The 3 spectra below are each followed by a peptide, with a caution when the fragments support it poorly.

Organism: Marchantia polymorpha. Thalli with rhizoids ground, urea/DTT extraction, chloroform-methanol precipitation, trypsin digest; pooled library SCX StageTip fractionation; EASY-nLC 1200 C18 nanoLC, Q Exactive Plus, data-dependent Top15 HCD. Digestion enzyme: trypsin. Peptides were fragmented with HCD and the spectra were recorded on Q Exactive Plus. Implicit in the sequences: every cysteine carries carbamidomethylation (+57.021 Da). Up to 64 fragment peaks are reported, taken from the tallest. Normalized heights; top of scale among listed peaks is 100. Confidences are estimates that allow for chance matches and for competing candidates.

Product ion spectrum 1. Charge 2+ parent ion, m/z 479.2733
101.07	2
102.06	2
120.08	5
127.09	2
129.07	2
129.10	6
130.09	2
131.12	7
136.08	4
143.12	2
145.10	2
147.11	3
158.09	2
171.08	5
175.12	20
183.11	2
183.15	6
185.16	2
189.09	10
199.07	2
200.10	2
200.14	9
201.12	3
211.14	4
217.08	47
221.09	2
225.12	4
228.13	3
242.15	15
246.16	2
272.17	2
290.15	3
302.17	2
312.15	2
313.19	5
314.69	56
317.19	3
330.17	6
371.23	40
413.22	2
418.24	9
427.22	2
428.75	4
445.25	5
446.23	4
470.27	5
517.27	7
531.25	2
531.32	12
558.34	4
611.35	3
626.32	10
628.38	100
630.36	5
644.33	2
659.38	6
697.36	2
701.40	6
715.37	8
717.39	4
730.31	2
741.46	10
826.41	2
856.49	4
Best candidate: TDLPLKDR, probability 99%
Species: Marchantia polymorpha
Cleavage: one end was not made by the enzyme
Peaks accounted for: {"158.09": "y1-NH3+", "175.12": "y1+", "183.15": "int(LP-CO)", "189.09": "a2+", "199.07": "b2-H2O+", "211.14": "int(LP)", "217.08": "b2+", "290.15": "y2+", "302.17": "a3+", "312.15": "b3-H2O+", "314.69": "y5++", "330.17": "b3+", "371.23": "y6++", "418.24": "y3+", "427.22": "b4+", "428.75": "y7++", "470.27": "precursor-H2O++", "531.32": "y4+", "611.35": "y5-NH3+", "628.38": "y5+", "741.46": "y6+", "856.49": "y7+"}

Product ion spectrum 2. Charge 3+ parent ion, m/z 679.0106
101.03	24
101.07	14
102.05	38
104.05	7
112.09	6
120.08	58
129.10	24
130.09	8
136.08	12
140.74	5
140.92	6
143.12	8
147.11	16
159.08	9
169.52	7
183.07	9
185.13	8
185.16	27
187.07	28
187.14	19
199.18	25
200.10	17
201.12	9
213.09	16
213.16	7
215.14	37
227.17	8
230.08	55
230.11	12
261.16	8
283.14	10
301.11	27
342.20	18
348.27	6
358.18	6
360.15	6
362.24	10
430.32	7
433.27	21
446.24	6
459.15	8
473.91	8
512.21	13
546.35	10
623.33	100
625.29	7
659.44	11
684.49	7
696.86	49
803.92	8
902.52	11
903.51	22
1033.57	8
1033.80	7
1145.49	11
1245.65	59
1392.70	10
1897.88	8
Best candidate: (carb)-GEAQTLFPDMDQLIASKK, probability 85%; alternatively something else, probability 15%
Species: Marchantia polymorpha
Peaks accounted for: {"101.03": "b1+", "101.07": "imm(Q)", "102.05": "imm(E)", "104.05": "imm(M)", "120.08": "imm(F)", "129.10": "y1-H2O+", "130.09": "y1-NH3+", "147.11": "y1+", "159.08": "int(AS)", "185.13": "int(IA)", "187.14": "int(TL-CO)", "199.18": "int(LI-CO)", "200.10": "int(AQ)", "213.09": "int(PD)", "215.14": "int(TL)", "227.17": "int(LI)", "230.08": "b2+", "230.11": "int(QT)", "261.16": "int(LF)", "301.11": "b3+", "360.15": "int(FPD)", "362.24": "y3+", "433.27": "y4+", "459.15": "int(PDMD)", "512.21": "b5-H2O+", "546.35": "y5+", "623.33": "y11++", "625.29": "b6-H2O+", "659.44": "y6+", "696.86": "y12++", "803.92": "y14++", "902.52": "y8+", "1033.57": "y9+", "1245.65": "y11+"}

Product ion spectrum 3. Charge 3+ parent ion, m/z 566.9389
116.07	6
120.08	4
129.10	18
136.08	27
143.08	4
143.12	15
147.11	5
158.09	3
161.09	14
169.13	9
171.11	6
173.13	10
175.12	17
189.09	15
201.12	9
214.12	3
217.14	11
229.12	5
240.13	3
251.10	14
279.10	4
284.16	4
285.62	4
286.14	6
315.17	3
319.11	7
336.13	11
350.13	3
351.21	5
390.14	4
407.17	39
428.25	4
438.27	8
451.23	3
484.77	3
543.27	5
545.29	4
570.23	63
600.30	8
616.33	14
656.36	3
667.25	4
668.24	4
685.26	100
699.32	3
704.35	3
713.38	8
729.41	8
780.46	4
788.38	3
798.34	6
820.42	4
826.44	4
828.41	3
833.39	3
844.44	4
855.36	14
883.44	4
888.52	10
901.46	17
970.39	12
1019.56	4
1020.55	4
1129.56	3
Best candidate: unassigned